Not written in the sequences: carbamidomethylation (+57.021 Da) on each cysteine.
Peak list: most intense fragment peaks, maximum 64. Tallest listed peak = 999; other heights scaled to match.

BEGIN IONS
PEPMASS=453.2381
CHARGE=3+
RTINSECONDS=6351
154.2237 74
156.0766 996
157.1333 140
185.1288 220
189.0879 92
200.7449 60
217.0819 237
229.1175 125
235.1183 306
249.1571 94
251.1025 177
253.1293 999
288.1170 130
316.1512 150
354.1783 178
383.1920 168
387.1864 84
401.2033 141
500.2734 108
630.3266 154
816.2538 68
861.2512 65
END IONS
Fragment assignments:
y1	156.0766
a2	157.1333
b2	185.1288
int(SE-28)	189.0879
int(SE)	217.0819
int(EV)	229.1175
y2-18	235.1183
y2	253.1293
int(ASE)	288.1170
int(SEV)	316.1512
y3	354.1783
b4-18	383.1920
int(ASEV)	387.1864
b4	401.2033
b5	500.2734
y5	630.3266
Candidate peptides:
* LASEVLDYITPH, 0.99
Theoretical neutral mass: 1356.6925 Da; Bond coverage: 7 of 11; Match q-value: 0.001; Specificity: one end was not made by the enzyme; Order not fixed by the main ion series: L1-A2, S3-E4, L6-D7, Y8-I9

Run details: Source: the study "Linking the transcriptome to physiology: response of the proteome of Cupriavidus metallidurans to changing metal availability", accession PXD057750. Species sampled: Cupriavidus metallidurans CH34. Recorded for this sample: medium: Tris-buffered mineral salt medium with sodium gluconate. The digestion used trypsin. The instrument in this experiment was Orbitrap Exploris 480; ions were fragmented by HCD.